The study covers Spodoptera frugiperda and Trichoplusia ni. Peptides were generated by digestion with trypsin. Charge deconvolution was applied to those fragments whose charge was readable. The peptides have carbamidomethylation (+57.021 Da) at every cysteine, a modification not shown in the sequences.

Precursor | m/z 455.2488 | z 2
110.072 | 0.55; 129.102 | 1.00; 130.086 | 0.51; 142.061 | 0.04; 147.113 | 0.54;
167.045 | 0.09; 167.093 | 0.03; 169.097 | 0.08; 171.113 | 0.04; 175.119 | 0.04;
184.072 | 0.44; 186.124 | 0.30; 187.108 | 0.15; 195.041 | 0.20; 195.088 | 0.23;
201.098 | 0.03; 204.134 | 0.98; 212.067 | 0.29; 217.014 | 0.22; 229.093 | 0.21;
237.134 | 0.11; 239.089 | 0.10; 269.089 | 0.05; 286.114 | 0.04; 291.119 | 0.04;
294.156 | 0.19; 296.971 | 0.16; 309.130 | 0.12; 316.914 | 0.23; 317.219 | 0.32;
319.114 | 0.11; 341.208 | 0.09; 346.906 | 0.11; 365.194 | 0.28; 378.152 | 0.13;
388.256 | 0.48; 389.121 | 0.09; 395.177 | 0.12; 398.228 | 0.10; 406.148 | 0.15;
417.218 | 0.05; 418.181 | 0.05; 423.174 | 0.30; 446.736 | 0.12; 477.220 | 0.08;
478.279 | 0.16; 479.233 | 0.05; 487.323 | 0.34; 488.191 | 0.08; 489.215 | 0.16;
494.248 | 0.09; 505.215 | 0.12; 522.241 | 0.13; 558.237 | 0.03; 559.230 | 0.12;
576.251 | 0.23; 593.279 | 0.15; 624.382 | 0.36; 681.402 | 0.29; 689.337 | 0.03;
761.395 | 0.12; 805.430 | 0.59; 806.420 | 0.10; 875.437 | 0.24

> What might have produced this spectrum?
NNGHVALGK
Certainty: 99%
Alternatives: none found

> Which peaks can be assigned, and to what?
110.07 is imm(H); 129.10 is y1-H2O; 130.09 is y1-NH3; 147.11 is y1; 167.09 is internal-GH-CO; 171.11 is internal-VA; 186.12 is y2-H2O; 187.11 is y2-NH3; 195.09 is internal-GH; 201.10 is a2; 204.13 is y2; 212.07 is b2-NH3; 229.09 is b2; 237.13 is internal-HV; 269.09 is b3-NH3; 286.11 is b3; 294.16 is internal-GHV; 309.13 is internal-NGH; 317.22 is y3; 341.21 is y7++; 365.19 is internal-GHVA; 388.26 is y4; 395.18 is a4; 398.23 is y8++; 406.15 is b4-NH3; 423.17 is b4; 446.74 is precursor-NH3++; 487.32 is y5; 494.25 is a5; 505.22 is b5-NH3; 522.24 is b5; 576.25 is b6-NH3; 593.28 is b6; 624.38 is y6; 681.40 is y7; 689.34 is b7-NH3

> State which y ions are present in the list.
y1, y2, y3, y4, y5, y6, y7 and y8.

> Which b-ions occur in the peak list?
b2, b3, b4, b5 and b6.

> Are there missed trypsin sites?
Zero.

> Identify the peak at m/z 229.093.
The m/z 229.093 peak is b2, meaning the first 2 residues (NN), charge 1+.